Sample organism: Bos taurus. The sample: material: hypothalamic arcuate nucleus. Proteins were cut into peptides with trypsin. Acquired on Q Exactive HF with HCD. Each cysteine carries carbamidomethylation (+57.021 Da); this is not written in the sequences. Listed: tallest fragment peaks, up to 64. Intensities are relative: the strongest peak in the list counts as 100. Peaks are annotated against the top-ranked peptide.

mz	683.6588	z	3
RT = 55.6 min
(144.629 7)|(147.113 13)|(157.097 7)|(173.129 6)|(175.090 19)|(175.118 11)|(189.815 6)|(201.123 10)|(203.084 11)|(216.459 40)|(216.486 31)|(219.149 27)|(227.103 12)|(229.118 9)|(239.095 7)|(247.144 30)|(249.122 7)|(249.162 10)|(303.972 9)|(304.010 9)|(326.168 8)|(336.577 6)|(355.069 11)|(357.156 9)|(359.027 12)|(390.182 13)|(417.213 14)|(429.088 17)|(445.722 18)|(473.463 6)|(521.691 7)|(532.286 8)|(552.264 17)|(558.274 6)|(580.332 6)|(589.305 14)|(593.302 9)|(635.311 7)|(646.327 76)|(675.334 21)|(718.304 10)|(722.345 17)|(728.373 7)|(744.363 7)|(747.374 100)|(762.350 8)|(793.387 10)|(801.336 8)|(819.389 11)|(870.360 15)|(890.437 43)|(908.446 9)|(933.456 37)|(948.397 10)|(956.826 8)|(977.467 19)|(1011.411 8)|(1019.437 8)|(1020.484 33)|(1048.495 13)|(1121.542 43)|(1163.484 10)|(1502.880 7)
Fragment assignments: 147.113: y1; 227.103: b2; 326.168: b3; 445.722: y8 2+; 635.311: y5; 722.345: y6; 793.387: y7; 801.336: b7; 870.360: b8-H2O; 890.437: y8; 977.467: y9; 1048.495: y10
Leading candidate: PEVVDTCSLASPASVCQTK (confidence 99%)
Modified residues: only the fixed ones
Elemental formula: C84H141N23O32S2
Calculated mass: 2047.9554 Da
Bond coverage: 10 of 18
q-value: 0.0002
Protein match: Leukotriene A-4 hydrolase (LTA4H, Q3SZH7)
Position in protein: 2-20
Protein's organism: Bos taurus
Observed mass: 2047.955 Da
Likely also present: VFTSWTGGGAAASR, charge 2, m/z 684.34; its peaks: 175.118: y1; 247.144: b2; 589.305: y7; 646.327: y8; 747.374: y9; 1020.484: y11